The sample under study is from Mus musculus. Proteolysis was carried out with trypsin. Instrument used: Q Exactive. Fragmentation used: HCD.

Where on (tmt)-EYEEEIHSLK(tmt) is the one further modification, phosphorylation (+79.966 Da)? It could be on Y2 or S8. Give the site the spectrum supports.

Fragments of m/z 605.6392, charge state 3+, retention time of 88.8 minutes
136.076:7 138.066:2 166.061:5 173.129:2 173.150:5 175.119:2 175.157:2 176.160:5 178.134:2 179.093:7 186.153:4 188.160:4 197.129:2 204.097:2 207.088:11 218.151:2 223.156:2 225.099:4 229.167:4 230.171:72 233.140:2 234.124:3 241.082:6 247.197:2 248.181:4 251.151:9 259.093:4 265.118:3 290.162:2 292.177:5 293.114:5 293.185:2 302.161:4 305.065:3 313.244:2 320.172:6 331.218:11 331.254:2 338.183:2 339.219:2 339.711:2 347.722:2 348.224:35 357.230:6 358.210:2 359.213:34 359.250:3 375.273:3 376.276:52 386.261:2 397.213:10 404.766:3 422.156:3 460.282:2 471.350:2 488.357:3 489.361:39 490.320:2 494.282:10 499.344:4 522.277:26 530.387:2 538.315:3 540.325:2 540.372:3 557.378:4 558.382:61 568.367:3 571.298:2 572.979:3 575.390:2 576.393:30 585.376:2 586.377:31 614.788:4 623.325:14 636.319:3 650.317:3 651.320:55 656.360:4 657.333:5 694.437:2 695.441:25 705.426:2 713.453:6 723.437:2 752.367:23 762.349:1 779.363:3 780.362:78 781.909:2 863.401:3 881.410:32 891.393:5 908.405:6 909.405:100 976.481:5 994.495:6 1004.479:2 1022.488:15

Ion(s) b3 at 651.320, b4 at 780.362 and b5 at 909.405: match for S8, no match for Y2. (tmt)-EYEEEIHS(ph)LK(tmt), modified at S8.

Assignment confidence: very high, 99%
Fragment matches:
b5: 909.405
b4: 780.362
tag ion: 230.171
y3-98: 558.382
b3: 651.320
y1: 376.276
y2: 489.361
y4-98^2: 348.224
b1: 359.213
a5: 881.410
b2: 522.277
y4-98: 695.441
a4: 752.367
b6: 1022.488
a3: 623.325
a1: 331.218
y4^2: 397.213
a2: 494.282
internal IH: 251.151
immonium Y: 136.076
a6: 994.495
y3-17^2: 320.172
internal EE-18: 241.082
b5-18: 891.393
internal YE: 293.114
internal EE: 259.093
b8-98^2: 614.788
y3: 656.360
internal YEE: 422.156
p-98^3: 572.979
internal HS(ph): 305.065
y5-98^2: 404.766
internal YE-28: 265.118
y1-17: 359.250
b6-18: 1004.479
y2-18: 471.350
internal IH-28: 223.156
b4-18: 762.349